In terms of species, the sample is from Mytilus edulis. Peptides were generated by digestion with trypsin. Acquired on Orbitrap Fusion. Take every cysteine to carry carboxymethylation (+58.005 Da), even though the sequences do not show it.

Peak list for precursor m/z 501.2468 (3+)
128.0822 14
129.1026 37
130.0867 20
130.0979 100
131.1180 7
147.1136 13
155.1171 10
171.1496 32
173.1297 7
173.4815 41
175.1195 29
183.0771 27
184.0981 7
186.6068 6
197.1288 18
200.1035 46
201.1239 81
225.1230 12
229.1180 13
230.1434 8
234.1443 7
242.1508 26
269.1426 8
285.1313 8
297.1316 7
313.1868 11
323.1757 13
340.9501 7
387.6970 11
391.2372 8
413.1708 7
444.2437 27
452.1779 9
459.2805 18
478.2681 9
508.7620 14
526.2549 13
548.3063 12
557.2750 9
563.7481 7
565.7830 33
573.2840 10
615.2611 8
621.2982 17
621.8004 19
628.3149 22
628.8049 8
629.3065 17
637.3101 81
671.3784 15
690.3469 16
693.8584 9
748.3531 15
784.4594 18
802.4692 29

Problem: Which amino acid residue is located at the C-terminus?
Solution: Arginine, i.e. R.

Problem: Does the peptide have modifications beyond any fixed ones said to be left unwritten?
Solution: Yes, the peptide carries methylation on E3.

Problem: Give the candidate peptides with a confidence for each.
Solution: DLE[Methyl]NELEADQRR
Estimated probability: 0.90

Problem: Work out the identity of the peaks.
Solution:
a2: 201.12
y10 2+: 637.31
y9 2+: 565.78
y1: 175.12
y7 2+: 444.24
y5-NH3: 628.31
y3: 459.28
y8 2+: 508.76
y5 2+: 323.18
b2: 229.12
y6 2+: 387.70
y11 2+: 693.86
y4-NH3: 557.28
y10-NH3 2+: 628.80
y3 2+: 230.14
b5: 615.26

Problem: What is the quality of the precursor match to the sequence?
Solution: Error +1.1 ppm vs. calculated m/z 501.2462.

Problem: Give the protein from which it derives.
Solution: Paramyosin (MEDL_24660, A0A8S3RM96), residues 748 to 759.

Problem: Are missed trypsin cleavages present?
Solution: 1, after R11.